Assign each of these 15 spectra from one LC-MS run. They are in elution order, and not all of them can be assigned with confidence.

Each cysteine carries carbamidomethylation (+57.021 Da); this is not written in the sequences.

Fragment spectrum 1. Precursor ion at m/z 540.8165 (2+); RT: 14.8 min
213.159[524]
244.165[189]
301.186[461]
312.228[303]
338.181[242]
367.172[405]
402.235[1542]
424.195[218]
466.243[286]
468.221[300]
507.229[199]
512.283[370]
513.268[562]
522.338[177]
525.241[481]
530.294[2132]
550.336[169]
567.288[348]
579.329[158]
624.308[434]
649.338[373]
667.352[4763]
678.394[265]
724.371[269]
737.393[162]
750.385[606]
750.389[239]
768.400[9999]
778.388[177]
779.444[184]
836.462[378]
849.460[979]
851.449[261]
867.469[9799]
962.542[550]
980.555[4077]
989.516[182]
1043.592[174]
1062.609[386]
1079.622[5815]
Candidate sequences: no reliable match
Some peaks fit a peptide that may have been co-isolated: VLVTHQTGPK [z=2] - b2 213.159, y2 244.165, y3 301.186, b3 312.228, y4 402.235, y5 530.294, b5 550.336, y6 667.352, b6 678.394, y7 768.400, b7 779.444, b8 836.462, y8 867.469, y9 980.555

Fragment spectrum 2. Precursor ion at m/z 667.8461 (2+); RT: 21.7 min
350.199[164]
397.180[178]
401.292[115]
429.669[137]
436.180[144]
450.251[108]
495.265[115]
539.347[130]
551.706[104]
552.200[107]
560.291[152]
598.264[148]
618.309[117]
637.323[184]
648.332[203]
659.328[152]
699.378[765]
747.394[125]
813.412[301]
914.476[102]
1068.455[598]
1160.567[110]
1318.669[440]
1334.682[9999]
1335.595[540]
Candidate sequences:
- [Gln->pyro-Glu]-QREAEEAHIIR (0.90)
Organism: Caulobacter vibrioides
Residues whose order the peaks leave open: Q1-E3, A4-H8
Identified fragments:
  401.292 y3 +IIR
  397.180 b3 +[Gln->pyro-Glu]-QRE
  1160.567 b10
  659.328 precursor-17^2
  1334.682 precursor

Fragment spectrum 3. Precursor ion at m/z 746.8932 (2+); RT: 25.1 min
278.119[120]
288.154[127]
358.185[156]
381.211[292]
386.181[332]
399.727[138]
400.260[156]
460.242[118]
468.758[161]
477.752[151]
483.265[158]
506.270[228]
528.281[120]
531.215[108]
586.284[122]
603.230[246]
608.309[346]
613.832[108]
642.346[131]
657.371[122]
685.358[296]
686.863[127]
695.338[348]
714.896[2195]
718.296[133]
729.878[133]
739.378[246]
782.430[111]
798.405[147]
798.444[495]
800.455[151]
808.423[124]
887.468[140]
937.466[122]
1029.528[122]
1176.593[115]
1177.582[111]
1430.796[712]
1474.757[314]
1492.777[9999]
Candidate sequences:
- RNDTVVLSSGM[Oxidation]IGK (0.90)
Organism: Caulobacter vibrioides
Residues whose order the peaks leave open: R1-D3, T4-V5, S9-G10, M11-K14
Identified fragments:
  608.309 y6
  695.338 y7 +S
  808.423 y8 +L
  386.181 b3 +RND
  586.284 b5 +TV
  685.358 b6 +V
  798.444 b7 +L
  399.727 b7^2
  1029.528 b10 +SSG
  477.752 b9-18^2
  506.270 b10-18^2
  358.185 a3
  657.371 a6
  714.896 precursor-64^2
  1492.777 precursor

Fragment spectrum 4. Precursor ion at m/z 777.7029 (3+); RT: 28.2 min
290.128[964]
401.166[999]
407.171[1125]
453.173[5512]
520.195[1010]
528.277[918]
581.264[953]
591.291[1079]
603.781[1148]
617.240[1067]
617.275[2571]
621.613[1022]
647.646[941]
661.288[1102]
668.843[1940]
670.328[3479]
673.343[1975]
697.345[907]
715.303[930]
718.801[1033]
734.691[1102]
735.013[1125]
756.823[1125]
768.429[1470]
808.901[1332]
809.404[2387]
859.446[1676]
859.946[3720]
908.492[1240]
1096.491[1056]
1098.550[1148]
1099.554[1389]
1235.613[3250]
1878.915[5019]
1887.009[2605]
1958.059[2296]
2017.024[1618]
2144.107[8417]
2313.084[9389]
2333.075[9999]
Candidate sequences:
- EDAHYVMHLHSDQGVAVSAHK (0.90)
Organism: Caulobacter vibrioides
Residues whose order the peaks leave open: D2-H4, Y5-V6, M7-L9, S11-Q13, G14-K21
Identified fragments:
  768.429 y8
  1098.550 y11 +SDQ
  1235.613 y12 +H
  808.901 y15^2 +MHL
  1878.915 y17 +YV
  734.691 y20^3 +DAH
  453.173 b4
  715.303 b6 +YV
  1096.491 b9 +MHL
  617.275 b10^2 +H
  809.404 y15^2 isotope
  1099.554 y11 isotope

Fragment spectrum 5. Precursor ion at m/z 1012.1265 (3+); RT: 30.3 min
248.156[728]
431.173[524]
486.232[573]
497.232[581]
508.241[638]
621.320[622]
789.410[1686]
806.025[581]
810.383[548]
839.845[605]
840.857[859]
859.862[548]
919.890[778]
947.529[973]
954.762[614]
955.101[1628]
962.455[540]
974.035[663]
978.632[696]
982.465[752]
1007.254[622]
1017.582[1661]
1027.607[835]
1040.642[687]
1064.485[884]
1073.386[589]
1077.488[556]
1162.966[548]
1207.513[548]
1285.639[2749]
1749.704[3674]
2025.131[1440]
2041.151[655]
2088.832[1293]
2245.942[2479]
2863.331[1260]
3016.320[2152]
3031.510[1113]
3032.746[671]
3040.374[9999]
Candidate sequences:
- GDQGRPAAEACGPGCGHAPGADGVPALEMTK (0.60)
Identified fragments:
  248.156 y2 +TK
  508.241 y4 +EM
  621.320 y5 +L
  789.410 y7 +PA
  1285.639 y13
  954.762 y29^3
  839.845 b17^2
  1749.704 b18 +A
  2245.942 b24
  1207.513 b26^2 +PA
  497.232 int(PGADGV)
  955.101 y29^3 isotope

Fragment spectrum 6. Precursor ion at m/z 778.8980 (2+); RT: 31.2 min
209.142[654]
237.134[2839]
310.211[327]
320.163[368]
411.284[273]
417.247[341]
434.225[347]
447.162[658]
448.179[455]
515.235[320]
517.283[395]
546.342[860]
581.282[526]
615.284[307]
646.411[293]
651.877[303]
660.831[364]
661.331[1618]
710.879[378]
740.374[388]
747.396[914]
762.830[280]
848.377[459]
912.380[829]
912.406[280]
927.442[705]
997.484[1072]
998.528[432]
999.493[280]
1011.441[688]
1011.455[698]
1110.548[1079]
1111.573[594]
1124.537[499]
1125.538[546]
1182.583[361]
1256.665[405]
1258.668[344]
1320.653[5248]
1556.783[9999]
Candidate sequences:
- HVPVLVSEDMVGM[Oxidation]K (0.50)
- HVPVLVSEDM[Oxidation]VGMK (0.40)
Positional isomers that this scan does not fully resolve.
Organism: Caulobacter vibrioides
Identified fragments for the leading candidate:
  581.282 y5
  912.380 y8 +SED
  1011.455 y9 +V
  1124.537 y10 +L
  1320.653 y12 +PV
  660.831 y12^2
  237.134 b2 +HV
  546.342 b5 +PVL
  517.283 y5-64
  448.179 y8-17^2
  1256.665 y12-64
  209.142 a2
  1556.783 precursor
  310.211 int(PVL)
  1125.538 y10 isotope

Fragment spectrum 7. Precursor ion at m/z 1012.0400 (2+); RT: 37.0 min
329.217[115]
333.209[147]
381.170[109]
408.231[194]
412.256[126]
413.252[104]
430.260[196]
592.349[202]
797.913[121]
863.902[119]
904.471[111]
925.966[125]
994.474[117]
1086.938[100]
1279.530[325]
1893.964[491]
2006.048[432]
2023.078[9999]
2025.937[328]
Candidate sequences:
- KSITPEALISFEDGKPYK (0.60)
Identified fragments:
  592.349 y5
  904.471 y16^2
  329.217 b3 +KSI
  430.260 b4 +T
  412.256 b4-18
  2023.078 precursor

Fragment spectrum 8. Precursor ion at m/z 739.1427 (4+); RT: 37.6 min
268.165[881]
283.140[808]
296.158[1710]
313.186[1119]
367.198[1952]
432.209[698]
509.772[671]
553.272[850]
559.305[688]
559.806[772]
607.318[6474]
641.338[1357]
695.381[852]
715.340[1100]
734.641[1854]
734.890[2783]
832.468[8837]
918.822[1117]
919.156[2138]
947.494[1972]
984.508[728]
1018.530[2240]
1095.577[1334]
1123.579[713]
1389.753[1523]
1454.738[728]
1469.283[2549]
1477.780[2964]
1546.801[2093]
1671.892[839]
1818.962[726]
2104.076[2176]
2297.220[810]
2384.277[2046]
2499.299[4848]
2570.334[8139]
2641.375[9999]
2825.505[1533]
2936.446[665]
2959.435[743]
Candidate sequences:
- QAIAADSALRPAEIPANFVADPKPAYTR (0.90)
Organism: Caulobacter vibrioides
Residues whose order the peaks leave open: A8-I14, P15-F18, P22-K23, P24-R28
Identified fragments:
  607.318 y5
  832.468 y7 +PK
  947.494 y8 +D
  1018.530 y9 +A
  509.772 y9^2
  559.305 y10^2 +V
  1546.801 y14
  2297.220 y21
  2384.277 y22 +S
  2499.299 y23 +D
  2570.334 y24 +A
  2641.375 y25 +A
  918.822 y26^3 +I
  2825.505 y27 +A
  313.186 b3 +QAI
  296.158 b3-17
  367.198 b4-17
  1389.753 b14-18
  695.381 b14-18^2
  1671.892 b17-18
  1818.962 b18-18
  2104.076 b21-18
  734.641 precursor-18^4
  734.890 precursor-17^4
  283.140 int(PAN)
  559.806 y10^2 isotope
  919.156 y26^3 isotope

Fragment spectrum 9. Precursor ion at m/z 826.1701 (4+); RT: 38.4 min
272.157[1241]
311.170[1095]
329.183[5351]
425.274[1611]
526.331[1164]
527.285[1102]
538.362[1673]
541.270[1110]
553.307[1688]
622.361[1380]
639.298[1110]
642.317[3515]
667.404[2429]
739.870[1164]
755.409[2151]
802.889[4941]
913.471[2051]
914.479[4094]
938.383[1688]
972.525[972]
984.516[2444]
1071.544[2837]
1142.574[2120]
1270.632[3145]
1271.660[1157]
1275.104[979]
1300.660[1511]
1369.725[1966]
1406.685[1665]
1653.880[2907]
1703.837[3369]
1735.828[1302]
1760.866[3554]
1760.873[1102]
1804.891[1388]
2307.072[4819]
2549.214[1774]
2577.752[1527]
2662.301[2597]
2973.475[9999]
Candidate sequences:
- GAVTPTLLLEPHMANTGGGDVGAASASALTAHEGK (0.90)
Organism: Caulobacter vibrioides
Residues whose order the peaks leave open: G1-T4, P5-T6, L9-E10, P11-G18, G19-D20, G22-A23, S27-A28, A31-K35
Identified fragments:
  541.270 y5
  642.317 y6 +T
  755.409 y7 +L
  913.471 y9 +SA
  984.516 y10 +A
  1071.544 y11 +S
  1142.574 y12 +A
  1270.632 y14 +GA
  1369.725 y15 +V
  2307.072 y25
  2549.214 y27 +LE
  1275.104 y27^2
  2662.301 y28 +L
  2973.475 y31 +PTL
  329.183 b4
  527.285 b6 +PT
  1760.873 b18
  311.170 b4-18
  622.361 b7-18
  425.274 int(PTLL)
  538.362 int(PTLLL)
  667.404 int(PTLLLE)

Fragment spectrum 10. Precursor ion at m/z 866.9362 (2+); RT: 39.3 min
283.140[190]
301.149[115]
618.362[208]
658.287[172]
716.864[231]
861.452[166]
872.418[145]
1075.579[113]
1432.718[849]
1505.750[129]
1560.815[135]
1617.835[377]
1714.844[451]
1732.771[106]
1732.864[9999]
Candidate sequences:
- DGKPMETIQDMAGLVK (0.90)
Organism: Caulobacter vibrioides
Residues whose order the peaks leave open: P4-E6, T7-I8, Q9-D10, M11-K16
Identified fragments:
  618.362 y6
  861.452 y8 +QD
  1075.579 y10 +TI
  1432.718 y13 +PME
  716.864 y13^2
  1560.815 y14 +K
  1617.835 y15 +G
  301.149 b3 +DGK
  658.287 b6 +PME
  872.418 b8 +TI
  283.140 b3-18
  1732.864 precursor

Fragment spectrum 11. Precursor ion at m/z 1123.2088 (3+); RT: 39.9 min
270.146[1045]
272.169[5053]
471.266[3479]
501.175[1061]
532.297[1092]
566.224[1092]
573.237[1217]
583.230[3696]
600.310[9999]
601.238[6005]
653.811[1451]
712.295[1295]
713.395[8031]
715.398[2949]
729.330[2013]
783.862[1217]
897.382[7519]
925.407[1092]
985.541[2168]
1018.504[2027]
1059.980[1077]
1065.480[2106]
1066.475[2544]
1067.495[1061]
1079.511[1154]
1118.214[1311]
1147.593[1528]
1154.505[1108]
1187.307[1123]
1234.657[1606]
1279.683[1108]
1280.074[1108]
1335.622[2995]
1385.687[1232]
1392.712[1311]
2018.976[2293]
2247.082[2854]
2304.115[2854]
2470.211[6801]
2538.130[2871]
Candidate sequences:
- GGPGM[Oxidation]GGAPGAAPAPATPLAGDGMSASYTAVIEAQRP (0.90)
Organism: Caulobacter vibrioides
Residues whose order the peaks leave open: G1-A8, P9-A12, P13-A14, P15-M24, S25-A26, Y28-V31, A34-Q35, R36-P37
Identified fragments:
  272.169 y2 +RP
  471.266 y4 +AQ
  600.310 y5 +E
  713.395 y6 +I
  1147.593 y10
  1234.657 y11 +S
  1392.712 y13 +SA
  601.238 b8
  897.382 b12
  1065.480 b14 +PA
  583.230 b8-18
  2538.130 b30-18
  270.146 int(PAT)
  1066.475 b14 isotope

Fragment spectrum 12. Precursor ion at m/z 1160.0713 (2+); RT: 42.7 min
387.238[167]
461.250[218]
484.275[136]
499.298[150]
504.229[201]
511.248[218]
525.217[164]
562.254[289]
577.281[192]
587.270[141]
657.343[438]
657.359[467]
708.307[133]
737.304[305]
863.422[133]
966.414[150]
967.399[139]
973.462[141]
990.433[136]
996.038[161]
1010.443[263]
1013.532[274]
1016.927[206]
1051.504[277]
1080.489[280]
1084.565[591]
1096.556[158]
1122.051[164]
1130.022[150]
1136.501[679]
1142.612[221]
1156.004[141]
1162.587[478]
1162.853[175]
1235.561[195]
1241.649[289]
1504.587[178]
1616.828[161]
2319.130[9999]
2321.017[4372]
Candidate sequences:
- APFVCEFDIGVAEVQPGEGAVK (0.60)
Identified fragments:
  657.359 y7
  1013.532 y10 +EVQ
  1084.565 y11 +A
  966.414 b8
  1136.501 b10 +IG
  1235.561 b11 +V
  2319.130 precursor

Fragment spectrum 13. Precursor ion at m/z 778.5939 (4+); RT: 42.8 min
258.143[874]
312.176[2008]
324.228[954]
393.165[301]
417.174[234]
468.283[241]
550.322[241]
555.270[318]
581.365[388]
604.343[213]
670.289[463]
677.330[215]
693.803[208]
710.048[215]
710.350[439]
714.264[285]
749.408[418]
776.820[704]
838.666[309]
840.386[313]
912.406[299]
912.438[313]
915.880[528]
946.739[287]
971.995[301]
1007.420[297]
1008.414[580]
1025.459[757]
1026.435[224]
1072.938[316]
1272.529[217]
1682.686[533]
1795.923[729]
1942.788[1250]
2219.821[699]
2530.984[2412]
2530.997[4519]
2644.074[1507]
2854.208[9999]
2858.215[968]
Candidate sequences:
- TGVPILPECMANFECETHHAFDAGDHR (0.90)
Organism: Caulobacter vibrioides
Residues whose order the peaks leave open: T1-V3, P4-I5, P7-C9, N12-E14, C15-H18, H19-F21, A23-D25, H26-R27
Identified fragments:
  312.176 y2 +HR
  555.270 y5 +AGD
  670.289 y6 +D
  1025.459 y9 +HAF
  776.820 y13^2
  1942.788 y16 +NFE
  1007.420 y17^2 +A
  1072.938 y18^2 +M
  2530.997 y21 +PEC
  2644.074 y22 +L
  2854.208 y24 +PI
  258.143 b3 +TGV
  468.283 b5 +PI
  581.365 b6 +L
  1008.414 y9-17
  324.228 int(PIL)
  550.322 int(PILPE)
  710.350 int(PILPEC)

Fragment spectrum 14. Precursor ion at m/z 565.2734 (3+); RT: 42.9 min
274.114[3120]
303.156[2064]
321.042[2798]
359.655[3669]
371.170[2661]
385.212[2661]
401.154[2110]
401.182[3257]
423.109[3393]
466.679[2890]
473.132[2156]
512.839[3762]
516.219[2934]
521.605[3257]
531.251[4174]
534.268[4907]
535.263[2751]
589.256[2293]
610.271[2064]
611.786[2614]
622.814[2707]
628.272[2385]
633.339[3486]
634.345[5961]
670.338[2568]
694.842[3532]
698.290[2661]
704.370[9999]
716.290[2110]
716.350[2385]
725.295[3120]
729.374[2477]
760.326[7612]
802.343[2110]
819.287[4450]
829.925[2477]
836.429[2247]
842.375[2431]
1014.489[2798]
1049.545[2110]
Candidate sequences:
- GMTVEQNVMAVVEMR (0.90)
Organism: Caulobacter vibrioides
Residues whose order the peaks leave open: G1-N7, V8-M9, V12-R15
Identified fragments:
  534.268 y4
  633.339 y5 +V
  704.370 y6 +A
  760.326 b7
  371.170 b4-18
  628.272 b6-18
  842.375 b8-17

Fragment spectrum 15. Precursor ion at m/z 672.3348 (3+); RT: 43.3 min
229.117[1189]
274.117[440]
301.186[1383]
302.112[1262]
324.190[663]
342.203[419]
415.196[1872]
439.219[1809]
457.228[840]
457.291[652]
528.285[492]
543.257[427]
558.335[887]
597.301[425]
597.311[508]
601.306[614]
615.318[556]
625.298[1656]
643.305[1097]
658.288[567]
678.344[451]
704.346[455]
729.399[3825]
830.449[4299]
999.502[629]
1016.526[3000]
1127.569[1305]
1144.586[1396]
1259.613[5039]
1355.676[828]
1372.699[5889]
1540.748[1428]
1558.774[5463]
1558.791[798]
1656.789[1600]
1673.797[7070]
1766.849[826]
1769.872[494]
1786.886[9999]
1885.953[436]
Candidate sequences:
- EVLDWLDQWTGNTRPGK (0.99)
Organism: Caulobacter vibrioides
Residues whose order the peaks leave open: G11-N12, P15-K17
Identified fragments:
  301.186 y3 +PGK
  457.291 y4 +R
  558.335 y5 +T
  729.399 y7 +GN
  830.449 y8 +T
  1016.526 y9 +W
  1144.586 y10 +Q
  1259.613 y11 +D
  1372.699 y12 +L
  1558.774 y13 +W
  1673.797 y14 +D
  1786.886 y15 +L
  1885.953 y16 +V
  229.117 b2 +EV
  342.203 b3 +L
  457.228 b4 +D
  643.305 b5 +W
  999.502 y9-17
  1127.569 y10-17
  1355.676 y12-17
  678.344 y12-17^2
  1540.748 y13-18
  1656.789 y14-17
  1769.872 y15-17
  324.190 b3-18
  439.219 b4-18
  625.298 b5-18
  615.318 a5
  274.117 int(DW-28)
  302.112 int(DW)
  415.196 int(LDW)
  528.285 int(LDWL)
  543.257 int(WLDQ)

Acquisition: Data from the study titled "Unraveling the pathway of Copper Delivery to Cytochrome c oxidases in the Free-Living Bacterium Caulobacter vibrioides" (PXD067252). The specimen is from Caulobacter vibrioides NA1000. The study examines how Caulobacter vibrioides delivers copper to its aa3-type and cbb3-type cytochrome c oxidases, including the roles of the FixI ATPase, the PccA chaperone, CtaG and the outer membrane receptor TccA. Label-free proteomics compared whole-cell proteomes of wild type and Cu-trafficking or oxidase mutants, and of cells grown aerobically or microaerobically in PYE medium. Experimental condition: strain: NA1000; material: whole cells. Proteins were subjected to digestion with trypsin. For these measurements the instrument was timsTOF Pro.